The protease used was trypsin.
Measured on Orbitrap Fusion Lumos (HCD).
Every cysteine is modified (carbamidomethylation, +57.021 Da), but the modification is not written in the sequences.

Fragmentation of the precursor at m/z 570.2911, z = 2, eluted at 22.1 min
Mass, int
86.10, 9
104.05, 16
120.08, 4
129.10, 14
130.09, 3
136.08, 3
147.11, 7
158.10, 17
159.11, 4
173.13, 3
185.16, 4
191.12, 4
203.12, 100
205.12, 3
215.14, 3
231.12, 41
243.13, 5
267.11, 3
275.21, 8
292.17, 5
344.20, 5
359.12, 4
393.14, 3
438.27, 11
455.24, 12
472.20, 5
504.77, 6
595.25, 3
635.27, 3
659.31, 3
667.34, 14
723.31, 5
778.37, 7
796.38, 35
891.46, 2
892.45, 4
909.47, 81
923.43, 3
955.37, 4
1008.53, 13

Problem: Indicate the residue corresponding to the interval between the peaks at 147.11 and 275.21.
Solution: Gap 128.10: lysine (K), residue mass 128.09.

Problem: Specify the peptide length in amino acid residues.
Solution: Peptide length = 9 residues.

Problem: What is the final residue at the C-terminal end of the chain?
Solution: Lysine [K].

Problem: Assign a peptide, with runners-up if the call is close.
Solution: MVIENDYKK - 99%

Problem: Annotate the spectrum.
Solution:
  147.11 y1
  275.21 y2
  438.27 y3
  667.34 y5
  796.38 y6
  909.47 y7
  455.24 y7++
  1008.53 y8
  504.77 y8++
  231.12 b2
  344.20 b3
  129.10 y1-H2O
  130.09 y1-NH3
  778.37 y6-H2O
  891.46 y7-H2O
  892.45 y7-NH3
  203.12 a2
  215.14 int IE-CO
  243.13 int IE
  292.17 int YK
  359.12 int END
  393.14 int NDY
  472.20 int IEND
  86.10 imm(L/I)
  104.05 imm(M)
  136.08 imm(Y)

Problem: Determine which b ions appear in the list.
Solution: b2 and b3.

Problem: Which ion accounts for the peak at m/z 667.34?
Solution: The m/z 667.34 peak is y5, meaning the last 5 residues (NDYKK), charge 1+.